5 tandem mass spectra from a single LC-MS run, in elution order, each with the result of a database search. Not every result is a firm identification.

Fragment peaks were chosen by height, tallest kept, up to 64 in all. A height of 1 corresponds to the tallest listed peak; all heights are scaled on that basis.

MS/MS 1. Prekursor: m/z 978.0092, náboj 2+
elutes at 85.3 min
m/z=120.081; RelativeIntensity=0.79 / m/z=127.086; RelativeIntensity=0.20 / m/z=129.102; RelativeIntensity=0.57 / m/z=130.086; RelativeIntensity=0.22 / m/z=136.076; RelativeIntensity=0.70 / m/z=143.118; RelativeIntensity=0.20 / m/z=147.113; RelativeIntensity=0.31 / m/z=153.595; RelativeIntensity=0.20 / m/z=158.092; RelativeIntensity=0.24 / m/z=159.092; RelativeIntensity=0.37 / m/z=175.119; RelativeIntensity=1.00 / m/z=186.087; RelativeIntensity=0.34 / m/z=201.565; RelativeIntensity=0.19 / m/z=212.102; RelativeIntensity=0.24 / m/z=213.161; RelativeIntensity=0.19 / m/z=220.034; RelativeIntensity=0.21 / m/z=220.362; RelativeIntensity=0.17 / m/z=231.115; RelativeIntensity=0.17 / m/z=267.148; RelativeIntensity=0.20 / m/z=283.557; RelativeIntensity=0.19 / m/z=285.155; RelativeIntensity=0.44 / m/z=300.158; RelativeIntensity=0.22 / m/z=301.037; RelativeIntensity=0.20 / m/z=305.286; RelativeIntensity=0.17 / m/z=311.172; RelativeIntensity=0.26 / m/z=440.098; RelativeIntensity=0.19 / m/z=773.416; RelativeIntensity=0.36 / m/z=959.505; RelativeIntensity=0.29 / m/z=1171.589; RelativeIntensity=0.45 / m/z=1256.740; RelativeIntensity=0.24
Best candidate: NAVLAAGWPDSVPATTIDR isolated at M+1, highly likely
PTMs: none
Elemental formula: C86H136N24O28
Calculated mass: 1952.9956 Da
Matched intensity: 39%
Annotated peaks: 158.092 [a(2)+] | 159.092 [imm W] | 175.119 [y(1)+] | 186.087 [b(2)+] | 267.148 [b(3)-H2O+] | 285.155 [b(3)+] | 773.416 [y(7)+] | 959.505 [y(9)+] | 1171.589 [y(11)+]

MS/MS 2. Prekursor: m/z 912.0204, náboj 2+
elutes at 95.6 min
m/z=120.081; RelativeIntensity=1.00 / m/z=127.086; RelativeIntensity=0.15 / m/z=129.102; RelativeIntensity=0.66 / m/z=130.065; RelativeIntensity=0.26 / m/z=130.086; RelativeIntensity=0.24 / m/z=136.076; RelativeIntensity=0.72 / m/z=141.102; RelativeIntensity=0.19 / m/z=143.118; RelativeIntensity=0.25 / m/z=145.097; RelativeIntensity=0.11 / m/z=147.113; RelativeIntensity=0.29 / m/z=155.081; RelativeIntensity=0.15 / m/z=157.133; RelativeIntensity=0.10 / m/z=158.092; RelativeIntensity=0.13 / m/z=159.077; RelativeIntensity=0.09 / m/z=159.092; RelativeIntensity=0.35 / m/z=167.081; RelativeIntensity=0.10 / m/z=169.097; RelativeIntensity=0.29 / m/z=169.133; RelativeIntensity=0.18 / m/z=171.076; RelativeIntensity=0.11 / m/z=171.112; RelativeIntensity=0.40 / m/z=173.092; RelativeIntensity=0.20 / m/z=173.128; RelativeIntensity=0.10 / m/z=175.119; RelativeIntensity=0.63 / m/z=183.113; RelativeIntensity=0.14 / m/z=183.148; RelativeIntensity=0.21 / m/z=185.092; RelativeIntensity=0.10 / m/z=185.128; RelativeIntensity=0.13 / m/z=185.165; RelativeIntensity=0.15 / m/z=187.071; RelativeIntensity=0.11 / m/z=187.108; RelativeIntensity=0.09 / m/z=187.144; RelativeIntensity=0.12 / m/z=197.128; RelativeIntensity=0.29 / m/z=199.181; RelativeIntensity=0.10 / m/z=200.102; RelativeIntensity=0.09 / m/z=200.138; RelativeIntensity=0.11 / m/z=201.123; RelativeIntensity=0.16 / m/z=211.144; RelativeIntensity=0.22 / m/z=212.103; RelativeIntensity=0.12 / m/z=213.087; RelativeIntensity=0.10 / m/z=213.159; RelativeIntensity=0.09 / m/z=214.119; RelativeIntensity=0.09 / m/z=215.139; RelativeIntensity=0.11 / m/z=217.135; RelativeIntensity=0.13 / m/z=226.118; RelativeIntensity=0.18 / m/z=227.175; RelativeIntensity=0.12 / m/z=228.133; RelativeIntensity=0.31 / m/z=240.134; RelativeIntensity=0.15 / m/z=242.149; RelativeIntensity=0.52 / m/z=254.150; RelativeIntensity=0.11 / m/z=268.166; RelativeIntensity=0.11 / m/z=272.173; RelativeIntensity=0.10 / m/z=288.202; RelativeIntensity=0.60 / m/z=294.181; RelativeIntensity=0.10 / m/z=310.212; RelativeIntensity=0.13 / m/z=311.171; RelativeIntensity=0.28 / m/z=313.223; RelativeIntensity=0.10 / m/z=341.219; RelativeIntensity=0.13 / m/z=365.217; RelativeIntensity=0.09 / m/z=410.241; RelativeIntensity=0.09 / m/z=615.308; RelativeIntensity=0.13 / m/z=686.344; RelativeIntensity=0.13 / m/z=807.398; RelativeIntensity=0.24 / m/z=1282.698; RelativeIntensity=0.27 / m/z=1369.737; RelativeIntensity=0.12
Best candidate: LGAVLSPATTLLAPDDLR, almost certain
PTMs: none
Elemental formula: C81H139N21O26
Calculated mass: 1822.0200 Da
Mass error: +3.4 ppm
Matched intensity: 28%
Annotated peaks: 143.118 [a(2)+] | 158.092 [y(1)-NH3+] | 171.112 [b(2)+] | 175.119 [y(1)+] | 228.133 [int(GAV)] | 242.149 [b(3)+] | 288.202 [y(2)+] | 313.223 [a(4)+] | 341.219 [b(4)+] | 615.308 [y(5)+] | 686.344 [y(6)+] | 1282.698 [y(12)+] | 1369.737 [y(13)+]

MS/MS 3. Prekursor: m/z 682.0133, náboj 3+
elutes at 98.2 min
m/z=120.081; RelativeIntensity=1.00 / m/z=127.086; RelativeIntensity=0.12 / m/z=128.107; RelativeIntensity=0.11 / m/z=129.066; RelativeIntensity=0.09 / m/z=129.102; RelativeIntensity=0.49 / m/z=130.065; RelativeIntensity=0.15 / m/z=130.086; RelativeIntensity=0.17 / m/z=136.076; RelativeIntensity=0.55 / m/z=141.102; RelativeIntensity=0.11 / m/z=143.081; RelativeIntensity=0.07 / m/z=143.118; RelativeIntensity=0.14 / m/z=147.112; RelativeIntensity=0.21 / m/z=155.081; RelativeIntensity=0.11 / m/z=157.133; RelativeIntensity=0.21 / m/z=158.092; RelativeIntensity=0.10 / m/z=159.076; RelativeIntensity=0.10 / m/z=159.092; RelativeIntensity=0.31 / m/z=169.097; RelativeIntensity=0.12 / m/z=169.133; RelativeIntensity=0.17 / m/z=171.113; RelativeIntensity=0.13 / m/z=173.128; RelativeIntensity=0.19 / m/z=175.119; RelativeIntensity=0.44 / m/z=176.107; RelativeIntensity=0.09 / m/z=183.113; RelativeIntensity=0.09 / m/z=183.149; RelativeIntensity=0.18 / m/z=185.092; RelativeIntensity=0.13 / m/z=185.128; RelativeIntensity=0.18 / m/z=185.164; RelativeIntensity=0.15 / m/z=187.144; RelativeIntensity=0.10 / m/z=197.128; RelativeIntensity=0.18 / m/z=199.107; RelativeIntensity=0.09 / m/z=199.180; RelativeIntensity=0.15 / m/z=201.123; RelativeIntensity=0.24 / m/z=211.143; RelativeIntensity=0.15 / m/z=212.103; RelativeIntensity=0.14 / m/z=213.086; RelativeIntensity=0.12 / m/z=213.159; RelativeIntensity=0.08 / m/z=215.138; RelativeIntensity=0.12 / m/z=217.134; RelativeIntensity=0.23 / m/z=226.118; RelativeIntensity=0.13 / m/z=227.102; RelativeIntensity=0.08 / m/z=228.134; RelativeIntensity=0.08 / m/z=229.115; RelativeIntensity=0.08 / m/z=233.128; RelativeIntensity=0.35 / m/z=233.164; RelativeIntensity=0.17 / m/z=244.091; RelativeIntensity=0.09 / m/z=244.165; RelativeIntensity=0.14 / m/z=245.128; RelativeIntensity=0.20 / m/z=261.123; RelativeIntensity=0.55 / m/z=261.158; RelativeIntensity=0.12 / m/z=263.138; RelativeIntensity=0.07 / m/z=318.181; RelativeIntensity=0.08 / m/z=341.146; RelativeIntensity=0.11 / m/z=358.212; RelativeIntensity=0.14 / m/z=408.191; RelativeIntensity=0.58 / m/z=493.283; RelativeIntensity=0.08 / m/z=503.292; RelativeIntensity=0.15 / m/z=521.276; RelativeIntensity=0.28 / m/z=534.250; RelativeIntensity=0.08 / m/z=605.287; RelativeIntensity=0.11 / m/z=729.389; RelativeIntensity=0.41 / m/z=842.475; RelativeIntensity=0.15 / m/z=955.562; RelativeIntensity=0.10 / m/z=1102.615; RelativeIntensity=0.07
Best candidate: ALNQQVWDAIAASAAGDQSK, about even
Annotated peaks: 129.102 [y(1)-H2O+] | 130.086 [y(1)-NH3+] | 147.112 [y(1)+] | 157.133 [a(2)+] | 159.092 [imm W] | 185.128 [b(2)+] | 534.250 [y(5)+] | 605.287 [y(6)+]

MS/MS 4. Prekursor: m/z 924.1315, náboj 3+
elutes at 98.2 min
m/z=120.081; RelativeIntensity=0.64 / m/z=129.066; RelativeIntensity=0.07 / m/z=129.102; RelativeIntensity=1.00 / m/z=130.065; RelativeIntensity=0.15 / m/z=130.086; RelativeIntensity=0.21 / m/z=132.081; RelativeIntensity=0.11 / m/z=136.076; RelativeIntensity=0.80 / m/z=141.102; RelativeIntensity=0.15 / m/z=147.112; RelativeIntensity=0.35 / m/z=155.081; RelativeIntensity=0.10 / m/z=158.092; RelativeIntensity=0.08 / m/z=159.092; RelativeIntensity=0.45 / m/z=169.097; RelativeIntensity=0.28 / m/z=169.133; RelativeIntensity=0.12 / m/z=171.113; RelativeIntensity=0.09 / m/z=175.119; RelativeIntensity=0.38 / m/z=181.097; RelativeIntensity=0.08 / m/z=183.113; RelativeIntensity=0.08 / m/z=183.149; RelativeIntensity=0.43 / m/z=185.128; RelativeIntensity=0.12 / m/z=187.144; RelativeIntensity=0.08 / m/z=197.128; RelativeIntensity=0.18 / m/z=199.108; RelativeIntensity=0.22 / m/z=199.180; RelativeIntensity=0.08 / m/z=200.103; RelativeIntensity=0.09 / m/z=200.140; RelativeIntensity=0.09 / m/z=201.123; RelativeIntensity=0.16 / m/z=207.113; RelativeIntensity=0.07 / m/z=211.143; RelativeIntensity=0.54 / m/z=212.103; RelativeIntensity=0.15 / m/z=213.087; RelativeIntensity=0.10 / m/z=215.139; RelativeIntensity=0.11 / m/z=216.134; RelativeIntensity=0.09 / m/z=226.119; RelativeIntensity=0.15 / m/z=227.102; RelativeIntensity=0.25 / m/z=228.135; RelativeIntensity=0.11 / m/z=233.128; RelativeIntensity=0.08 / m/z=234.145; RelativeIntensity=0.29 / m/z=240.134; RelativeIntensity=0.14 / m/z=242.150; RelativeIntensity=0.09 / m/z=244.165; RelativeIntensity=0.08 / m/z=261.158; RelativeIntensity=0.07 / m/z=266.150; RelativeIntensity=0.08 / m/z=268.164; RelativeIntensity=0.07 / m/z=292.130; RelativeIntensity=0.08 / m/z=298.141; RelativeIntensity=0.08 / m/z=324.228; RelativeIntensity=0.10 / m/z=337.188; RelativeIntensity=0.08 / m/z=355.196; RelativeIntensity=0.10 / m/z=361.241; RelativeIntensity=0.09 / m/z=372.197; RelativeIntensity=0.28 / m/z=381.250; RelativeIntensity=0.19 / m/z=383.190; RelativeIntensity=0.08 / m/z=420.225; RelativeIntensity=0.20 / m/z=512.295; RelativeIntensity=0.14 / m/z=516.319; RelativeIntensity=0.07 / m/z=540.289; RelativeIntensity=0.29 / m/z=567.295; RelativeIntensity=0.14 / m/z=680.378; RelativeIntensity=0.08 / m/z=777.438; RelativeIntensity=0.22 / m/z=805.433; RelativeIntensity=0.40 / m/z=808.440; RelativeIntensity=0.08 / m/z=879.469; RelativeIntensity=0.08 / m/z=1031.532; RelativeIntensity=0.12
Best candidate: TNRPAPPAPEKEGYAYFAQLFWSK isolated at M+2, highly likely
PTMs: none
Elemental formula: C131H186N32O35
Calculated mass: 2767.3758 Da
Matched intensity: 52%
Annotated peaks: 120.081 [imm F] | 129.102 [y(1)-H2O+] | 130.086 [y(1)-NH3+] | 136.076 [imm Y] | 147.112 [y(1)+] | 159.092 [imm W] | 216.134 [y(2)-H2O+] | 234.145 [y(2)+] | 266.150 [int(PAP)] | 292.130 [int(GYA)] | 298.141 [int(APE)] | 337.188 [int(APPA)] | 355.196 [int(PEK)] | 372.197 [b(3)+] | 420.225 [y(3)+] | 512.295 [a(5)+] | 540.289 [b(5)+] | 567.295 [y(4)+] | 680.378 [y(5)+] | 777.438 [a(8)+] | 805.433 [b(8)+] | 808.440 [y(6)+] | 879.469 [y(7)+] | 1031.532 [b(10)+]

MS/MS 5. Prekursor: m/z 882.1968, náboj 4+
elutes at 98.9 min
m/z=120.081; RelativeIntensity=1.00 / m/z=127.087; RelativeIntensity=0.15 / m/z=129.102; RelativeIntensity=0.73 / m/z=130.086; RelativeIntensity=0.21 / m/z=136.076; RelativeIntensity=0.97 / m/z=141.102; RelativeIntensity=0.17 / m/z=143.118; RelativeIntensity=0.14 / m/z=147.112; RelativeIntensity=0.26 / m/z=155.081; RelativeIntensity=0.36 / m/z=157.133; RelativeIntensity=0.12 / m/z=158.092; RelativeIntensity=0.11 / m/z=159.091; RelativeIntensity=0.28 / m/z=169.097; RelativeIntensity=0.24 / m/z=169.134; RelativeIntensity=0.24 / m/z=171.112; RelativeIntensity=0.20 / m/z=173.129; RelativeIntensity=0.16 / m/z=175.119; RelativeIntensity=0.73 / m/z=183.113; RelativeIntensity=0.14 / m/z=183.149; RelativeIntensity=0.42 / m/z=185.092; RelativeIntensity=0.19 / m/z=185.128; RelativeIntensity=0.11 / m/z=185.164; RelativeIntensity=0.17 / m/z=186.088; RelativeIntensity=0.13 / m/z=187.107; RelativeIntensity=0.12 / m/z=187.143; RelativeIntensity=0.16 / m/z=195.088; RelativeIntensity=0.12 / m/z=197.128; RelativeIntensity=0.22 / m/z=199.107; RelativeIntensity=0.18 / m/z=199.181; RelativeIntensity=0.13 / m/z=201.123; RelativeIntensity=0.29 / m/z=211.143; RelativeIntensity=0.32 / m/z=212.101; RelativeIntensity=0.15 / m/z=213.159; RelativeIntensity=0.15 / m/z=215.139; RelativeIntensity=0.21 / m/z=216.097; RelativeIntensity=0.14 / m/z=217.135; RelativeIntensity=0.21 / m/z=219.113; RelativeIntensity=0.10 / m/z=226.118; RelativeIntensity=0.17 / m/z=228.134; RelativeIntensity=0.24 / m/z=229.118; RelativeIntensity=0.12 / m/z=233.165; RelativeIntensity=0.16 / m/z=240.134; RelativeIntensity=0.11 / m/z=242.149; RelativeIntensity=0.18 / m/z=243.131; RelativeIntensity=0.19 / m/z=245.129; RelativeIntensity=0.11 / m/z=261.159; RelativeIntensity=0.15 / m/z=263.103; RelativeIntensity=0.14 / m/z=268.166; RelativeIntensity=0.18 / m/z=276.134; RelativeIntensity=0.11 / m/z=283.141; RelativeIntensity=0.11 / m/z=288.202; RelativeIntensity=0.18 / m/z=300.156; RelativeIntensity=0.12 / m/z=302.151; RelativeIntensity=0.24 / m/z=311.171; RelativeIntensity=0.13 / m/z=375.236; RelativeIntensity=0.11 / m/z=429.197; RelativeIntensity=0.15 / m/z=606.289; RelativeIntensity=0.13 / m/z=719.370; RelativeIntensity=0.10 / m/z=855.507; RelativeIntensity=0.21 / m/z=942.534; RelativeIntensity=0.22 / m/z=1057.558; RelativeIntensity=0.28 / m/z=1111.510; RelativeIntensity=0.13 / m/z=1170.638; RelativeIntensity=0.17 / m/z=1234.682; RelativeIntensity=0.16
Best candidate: LPGFFANLGHGNVINTSGGGSYGHIDSPAAGAISLR isolated at M+1, more likely than not; or LPGFFANLGHGN[Deamidated]VINTSGGGSYGHIDSPAAGAISLR, less likely; or LPGFFANLGHGNVIN[Deamidated]TSGGGSYGHIDSPAAGAISLR, less likely; or LPGFFAN[Deamidated]LGHGNVINTSGGGSYGHIDSPAAGAISLR, less likely
The extra dalton could be deamidation or an isotope peak.
Annotated peaks, assuming the first: 120.081 [imm F] | 136.076 [imm Y] | 158.092 [y(1)-NH3+] | 175.119 [y(1)+] | 183.149 [a(2)+] | 211.143 [b(2)+] | 240.134 [int(PAA)] | 242.149 [int(GAI)] | 268.166 [b(3)+] | 288.202 [y(2)+] | 302.151 [int(PGF)] | 375.236 [y(3)+] | 855.507 [y(9)+] | 942.534 [y(10)+] | 1057.558 [y(11)+] | 1170.638 [y(12)+]

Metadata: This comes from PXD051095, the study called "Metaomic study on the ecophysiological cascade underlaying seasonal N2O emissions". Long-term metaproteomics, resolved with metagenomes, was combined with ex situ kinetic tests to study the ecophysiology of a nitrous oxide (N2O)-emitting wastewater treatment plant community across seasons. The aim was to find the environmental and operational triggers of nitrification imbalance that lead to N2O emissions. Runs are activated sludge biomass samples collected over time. Conditions of this sample: organism: wastewater treatment plant microbial community; extract: total protein, tryptic peptides. Protein cleavage by trypsin. For these measurements the instrument was Q Exactive Plus and fragmentation was done by HCD.